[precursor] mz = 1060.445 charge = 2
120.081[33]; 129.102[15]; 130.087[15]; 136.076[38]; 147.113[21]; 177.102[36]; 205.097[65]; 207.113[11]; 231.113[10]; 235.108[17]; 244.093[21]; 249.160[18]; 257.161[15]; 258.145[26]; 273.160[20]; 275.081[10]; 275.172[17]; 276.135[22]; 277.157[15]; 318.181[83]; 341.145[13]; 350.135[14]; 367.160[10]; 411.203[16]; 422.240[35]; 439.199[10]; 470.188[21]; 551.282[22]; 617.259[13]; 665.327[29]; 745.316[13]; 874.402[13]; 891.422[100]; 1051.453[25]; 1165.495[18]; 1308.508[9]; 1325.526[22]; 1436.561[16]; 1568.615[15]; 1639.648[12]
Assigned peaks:
y1: 147.113
y2: 275.172
y3: 422.240
y4: 551.282
y5: 665.327
y7: 891.422
y8: 1051.453
y9: 1165.495
y10: 1325.526
y12: 1568.615
y13: 1639.648
b2: 205.097
b3: 318.181
y1-H2O: 129.102
y1-NH3: 130.087
y2-H2O: 257.161
y2-NH3: 258.145
y7-NH3: 874.402
y11-NH3: 1436.561
b11-H2O: 1308.508
a2: 177.102
int(YA-CO): 207.113
int(YA): 235.108
int(DQ): 244.093
int(IY-CO): 249.160
int(C(cam)N): 275.081
int(FQ): 276.135
int(IY): 277.157
int(PEN): 341.145
int(YAD): 350.135
int(PENE): 470.188
int(PENEF): 617.259
int(PENEFQ): 745.316
Imm-F: 120.081
Imm-Y: 136.076
Call: GFIYADQC(cam)NC(cam)PENEFQK (almost certain)
Elemental formula: C91H130N24O31S2
Calculated mass: 2118.8775 Da
Intensity explained: 93%
Bond coverage: 13 of 16
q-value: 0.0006
Order not shown by the fragments: G1-F2, D6-Q7, P11-E12

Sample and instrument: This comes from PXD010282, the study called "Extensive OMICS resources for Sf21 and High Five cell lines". The study covers Spodoptera frugiperda and Trichoplusia ni. Sample conditions: strain: Sf21; material: cells; extract: tryptic peptides, high pH reversed-phase prefractionated; method: MaxQuant Andromeda peak list, HCD FTMS. The protease here was trypsin. These are deconvoluted peaks, so an ion of higher charge, the precursor included, can appear at its 1+ m/z.